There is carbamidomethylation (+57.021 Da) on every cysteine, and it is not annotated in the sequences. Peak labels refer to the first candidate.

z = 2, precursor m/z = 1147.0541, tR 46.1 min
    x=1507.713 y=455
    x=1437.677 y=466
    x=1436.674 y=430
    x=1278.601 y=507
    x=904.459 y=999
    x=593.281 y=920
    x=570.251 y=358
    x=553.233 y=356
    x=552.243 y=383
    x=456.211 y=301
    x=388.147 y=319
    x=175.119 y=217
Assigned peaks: 388.147 is b(4), 570.251 is b(6)-H2O, 593.281 is y(5), 904.459 is y(8), 1278.601 is y(12), 1436.674 is y(14), 1437.677 is y(14) isotope, 1507.713 is y(15)
Rank 1: NGTDSLVVAGTTGESPTLSTEEK 90%
PTMs: none | Calculated monoisotopic mass: 2292.0969 Da | Precursor error: -1.4 ppm | Explained intensity: 78% | Backbone bonds with an ion: 6 of 22 | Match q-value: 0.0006 | Protein match: 4-hydroxy-tetrahydrodipicolinate synthase (dapA, Q04796) | Precursor neutral mass: 2292.094 Da | Order not fixed by the main ion series: N1-D4, S5-V8, G10-T11, T12-S15, P16-L18, S19-K23

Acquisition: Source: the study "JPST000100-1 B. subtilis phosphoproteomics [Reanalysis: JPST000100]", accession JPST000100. Species sampled: Bacillus subtilis. Sample details: extract: phosphopeptide enrichment. For digestion, trypsin was used. The peptides were measured on TripleTOF 5600.